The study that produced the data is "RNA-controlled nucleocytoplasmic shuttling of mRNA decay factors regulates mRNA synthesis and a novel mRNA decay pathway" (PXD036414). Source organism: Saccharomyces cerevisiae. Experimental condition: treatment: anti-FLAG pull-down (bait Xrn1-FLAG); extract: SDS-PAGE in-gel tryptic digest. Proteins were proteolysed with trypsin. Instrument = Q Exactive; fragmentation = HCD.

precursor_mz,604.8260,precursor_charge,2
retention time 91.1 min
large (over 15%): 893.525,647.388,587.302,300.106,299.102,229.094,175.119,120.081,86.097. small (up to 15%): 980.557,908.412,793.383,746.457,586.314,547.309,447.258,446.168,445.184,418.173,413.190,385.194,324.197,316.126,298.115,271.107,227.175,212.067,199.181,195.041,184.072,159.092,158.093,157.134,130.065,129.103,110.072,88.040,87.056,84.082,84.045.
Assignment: NNSFVPVYLR
P(correct): 0.99
PTMs: none; Elemental formula: C56H85N15O15; Precursor error: +2.1 ppm; Organism: Saccharomyces cerevisiae; Stretches of unproven order: P6-L9
Fragment ions:
175.119 y1
647.388 y5
324.197 y5 2+
746.457 y6
893.525 y7
980.557 y8
229.094 b2
316.126 b3
158.093 y1-NH3
212.067 b2-NH3
298.115 b3-H2O
299.102 b3-NH3
445.184 b4-H2O
446.168 b4-NH3
87.056 a1
86.097 imm L/I
120.081 imm F